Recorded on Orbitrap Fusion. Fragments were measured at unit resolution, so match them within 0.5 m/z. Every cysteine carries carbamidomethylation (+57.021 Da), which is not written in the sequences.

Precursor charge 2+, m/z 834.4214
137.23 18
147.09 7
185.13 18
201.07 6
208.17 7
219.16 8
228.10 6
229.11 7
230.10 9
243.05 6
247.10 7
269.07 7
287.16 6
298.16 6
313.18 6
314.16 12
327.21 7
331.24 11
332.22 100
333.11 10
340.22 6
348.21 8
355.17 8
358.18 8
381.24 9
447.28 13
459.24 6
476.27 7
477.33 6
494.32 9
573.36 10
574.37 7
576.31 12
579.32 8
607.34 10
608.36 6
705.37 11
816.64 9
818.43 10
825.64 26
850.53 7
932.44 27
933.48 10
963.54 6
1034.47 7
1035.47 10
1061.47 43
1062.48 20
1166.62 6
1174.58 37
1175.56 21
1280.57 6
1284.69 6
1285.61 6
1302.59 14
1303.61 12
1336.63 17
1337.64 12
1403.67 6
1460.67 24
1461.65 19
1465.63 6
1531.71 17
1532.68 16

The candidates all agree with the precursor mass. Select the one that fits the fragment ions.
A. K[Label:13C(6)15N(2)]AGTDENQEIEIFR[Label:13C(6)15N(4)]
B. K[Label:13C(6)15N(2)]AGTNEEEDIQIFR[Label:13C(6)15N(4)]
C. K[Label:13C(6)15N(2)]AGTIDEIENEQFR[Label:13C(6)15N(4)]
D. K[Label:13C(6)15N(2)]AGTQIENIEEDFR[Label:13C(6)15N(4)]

D

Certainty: near certain
Annotation: y1 185.13; b2 208.17; b3-H2O 247.10; y2-H2O 314.16; y2 332.22; b4-H2O 348.21; y3 447.28; b5-H2O 476.27; b5 494.32; y4 576.31; b6 607.34; y5 705.37; y6 818.43; prec-H2O²⁺ 825.64; b8 850.53; y7 932.44; y7 isotope 933.48; b9 963.54; y8 1061.47; y8 isotope 1062.48; y9 1174.58; y9 isotope 1175.56; y10-H2O 1284.69; y10 1302.59; y10 isotope 1303.61; b12 1336.63; b12 isotope 1337.64; y11 1403.67; y12 1460.67; y12 isotope 1461.65; b13-H2O 1465.63; y13 1531.71; y13 isotope 1532.68